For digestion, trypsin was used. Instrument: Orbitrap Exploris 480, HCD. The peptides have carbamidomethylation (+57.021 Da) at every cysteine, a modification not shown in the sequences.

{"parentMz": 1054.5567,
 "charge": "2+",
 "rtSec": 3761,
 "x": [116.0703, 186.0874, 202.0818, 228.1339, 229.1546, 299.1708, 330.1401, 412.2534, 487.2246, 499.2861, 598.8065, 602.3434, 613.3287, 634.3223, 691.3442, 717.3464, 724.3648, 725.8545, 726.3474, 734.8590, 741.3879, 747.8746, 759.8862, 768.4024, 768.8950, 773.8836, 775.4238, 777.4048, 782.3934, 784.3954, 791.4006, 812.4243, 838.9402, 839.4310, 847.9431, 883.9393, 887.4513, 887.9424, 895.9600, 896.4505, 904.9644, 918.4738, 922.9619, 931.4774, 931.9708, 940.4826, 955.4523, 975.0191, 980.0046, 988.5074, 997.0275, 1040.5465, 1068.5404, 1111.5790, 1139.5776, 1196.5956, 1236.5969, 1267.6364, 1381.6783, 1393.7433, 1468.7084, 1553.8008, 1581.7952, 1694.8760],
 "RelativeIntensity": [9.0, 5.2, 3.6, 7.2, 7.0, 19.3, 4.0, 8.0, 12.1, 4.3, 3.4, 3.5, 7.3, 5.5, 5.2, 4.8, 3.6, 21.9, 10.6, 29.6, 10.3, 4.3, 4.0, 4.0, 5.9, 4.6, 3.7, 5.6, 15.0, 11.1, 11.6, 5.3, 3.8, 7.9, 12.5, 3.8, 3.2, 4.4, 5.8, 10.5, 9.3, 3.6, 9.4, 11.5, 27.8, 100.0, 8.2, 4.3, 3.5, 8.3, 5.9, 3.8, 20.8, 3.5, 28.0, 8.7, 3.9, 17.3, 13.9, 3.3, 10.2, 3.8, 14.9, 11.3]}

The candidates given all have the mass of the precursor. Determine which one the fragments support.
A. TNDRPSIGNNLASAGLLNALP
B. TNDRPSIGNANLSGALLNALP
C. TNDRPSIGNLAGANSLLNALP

C. Match counts for b and y ions: 14 for A, 14 for B and 22 for C.

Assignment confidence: 0.99
Fragment assignments: 116.0703 y1, 229.1546 y2, 487.2246 b4, 784.3954 b7, 955.4523 b9, 1068.5404 b10, 1139.5776 b11, 1196.5956 b12, 598.8065 b12++, 1267.6364 b13, 634.3223 b13++, 1381.6783 b14, 691.3442 b14++, 1468.7084 b15, 734.8590 b15++, 1581.7952 b16, 791.4006 b16++, 1694.8760 b17, 847.9431 b17++, 904.9644 b18++, 940.4826 b19++, 997.0275 b20++, 725.8545 b15-H2O++, 726.3474 b15-NH3++, 782.3934 b16-H2O++, 838.9402 b17-H2O++, 839.4310 b17-NH3++, 895.9600 b18-H2O++, 896.4505 b18-NH3++, 931.4774 b19-H2O++, 931.9708 b19-NH3++, 988.5074 b20-NH3++, 1040.5465 a10, 1111.5790 a11, 1553.8008 a16, 186.0874 int AN, 202.0818 int NS, 228.1339 int NL, 299.1708 int NLA, 330.1401 int GANS, 412.2534 int LLNA